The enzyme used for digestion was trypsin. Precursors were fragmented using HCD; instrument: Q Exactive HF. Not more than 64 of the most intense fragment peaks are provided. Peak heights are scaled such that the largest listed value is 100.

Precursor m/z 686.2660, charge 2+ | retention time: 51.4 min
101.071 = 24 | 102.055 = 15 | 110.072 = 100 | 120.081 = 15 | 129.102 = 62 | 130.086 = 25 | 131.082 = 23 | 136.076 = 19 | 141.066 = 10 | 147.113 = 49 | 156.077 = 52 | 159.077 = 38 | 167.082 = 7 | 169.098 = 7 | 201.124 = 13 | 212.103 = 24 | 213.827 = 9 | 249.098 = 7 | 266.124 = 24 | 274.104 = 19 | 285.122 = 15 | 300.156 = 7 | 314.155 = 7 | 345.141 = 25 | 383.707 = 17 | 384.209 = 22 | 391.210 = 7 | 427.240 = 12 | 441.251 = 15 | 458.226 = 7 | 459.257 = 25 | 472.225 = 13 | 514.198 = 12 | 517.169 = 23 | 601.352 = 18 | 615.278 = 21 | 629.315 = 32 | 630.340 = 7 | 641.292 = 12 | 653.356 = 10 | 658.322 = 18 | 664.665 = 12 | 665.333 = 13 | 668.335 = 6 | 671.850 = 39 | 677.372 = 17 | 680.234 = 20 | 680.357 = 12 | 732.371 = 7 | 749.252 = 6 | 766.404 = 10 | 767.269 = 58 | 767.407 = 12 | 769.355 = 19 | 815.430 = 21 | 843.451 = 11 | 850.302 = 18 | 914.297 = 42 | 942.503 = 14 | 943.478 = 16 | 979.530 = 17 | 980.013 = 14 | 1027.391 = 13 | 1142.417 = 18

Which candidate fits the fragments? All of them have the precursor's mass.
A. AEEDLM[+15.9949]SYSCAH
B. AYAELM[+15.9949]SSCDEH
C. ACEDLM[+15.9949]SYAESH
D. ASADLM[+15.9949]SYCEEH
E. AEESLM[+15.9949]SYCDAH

Pick D, ASADLM[+15.9949]SYCEEH. Series b and y, matched ions: 1 for A, 2 for B, 1 for C, 12 for D and 1 for E.

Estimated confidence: very strong
Assignments: imm H (110.072), y(6) (767.269), y(1) (156.077), y(7) (914.297), b(2) (159.077), b(4) (345.141), b(3)-H2O (212.103), y(4) (517.169), a(2) (131.082), y(5) (680.234), SAD internal (274.104), imm Y (136.076), y(7)-CH4SO (850.302), y(9) (1142.417), y(2) (285.122), imm E (102.055), y(8) (1027.391), y(8)++ (514.198), b(2)-H2O (141.066), b(5) (458.226), ADL internal (300.156), y(6)-H2O (749.252)